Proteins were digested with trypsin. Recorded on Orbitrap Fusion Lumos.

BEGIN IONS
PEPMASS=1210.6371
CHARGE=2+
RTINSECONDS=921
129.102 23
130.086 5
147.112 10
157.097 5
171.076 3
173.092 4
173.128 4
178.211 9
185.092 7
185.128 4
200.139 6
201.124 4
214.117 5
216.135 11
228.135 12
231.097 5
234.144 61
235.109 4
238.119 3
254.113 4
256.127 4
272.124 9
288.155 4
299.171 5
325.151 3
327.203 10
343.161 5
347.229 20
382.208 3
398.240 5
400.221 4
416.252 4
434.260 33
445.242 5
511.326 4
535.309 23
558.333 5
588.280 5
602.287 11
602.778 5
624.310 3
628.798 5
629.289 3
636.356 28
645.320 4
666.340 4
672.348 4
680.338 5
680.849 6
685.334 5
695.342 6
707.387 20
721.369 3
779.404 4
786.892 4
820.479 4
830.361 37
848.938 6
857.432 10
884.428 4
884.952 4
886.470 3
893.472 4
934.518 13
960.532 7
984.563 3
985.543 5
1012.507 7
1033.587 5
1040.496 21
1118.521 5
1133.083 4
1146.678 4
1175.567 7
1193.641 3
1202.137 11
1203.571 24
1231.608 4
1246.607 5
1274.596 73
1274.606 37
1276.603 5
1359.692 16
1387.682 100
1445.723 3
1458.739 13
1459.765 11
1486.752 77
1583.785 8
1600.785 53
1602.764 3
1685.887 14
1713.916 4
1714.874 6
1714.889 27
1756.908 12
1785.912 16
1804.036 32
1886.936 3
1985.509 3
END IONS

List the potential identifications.
GVTEDDGRPIYALVNLATTSISK - 99%

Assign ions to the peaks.
129.102 a2
130.086 y1-NH3
147.112 y1
157.097 b2
173.092 AT internal
173.128 VT-CO internal
185.128 AL internal
200.139 NL-CO internal
201.124 VT internal
214.117 VN internal
216.135 y2-H2O
228.135 NL internal
231.097 TE internal
234.144 y2
235.109 YA internal
288.155 SIS internal
299.171 NLA internal
327.203 LVN internal
347.229 y3
398.240 ALVN internal
400.221 NLAT internal
416.252 y4-H2O
434.260 y4
445.242 PIYA internal
535.309 y5
602.287 b11++
628.798 b12-H2O++
629.289 b12-NH3++
636.356 y6
685.334 b13-H2O++
707.387 y7
820.479 y8
830.361 b8
848.938 b16-NH3++
857.432 b16++
934.518 y9
1012.507 a10
1033.587 y10
1040.496 b10
1146.678 y11
1175.567 a11
1202.137 parent-NH3++
1203.571 b11
1246.607 a12
1274.606 b12
1359.692 a13
1387.682 b13
1486.752 b14
1583.785 b15-NH3
1600.785 b15
1804.036 y17

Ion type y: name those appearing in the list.
y1, y2, y3, y4, y5, y6, y7, y8, y9, y10, y11 and y17.

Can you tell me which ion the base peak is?
m/z 1387.682 corresponds to b13, i.e. the first 13 residues (GVTEDDGRPIYAL), charge 1+.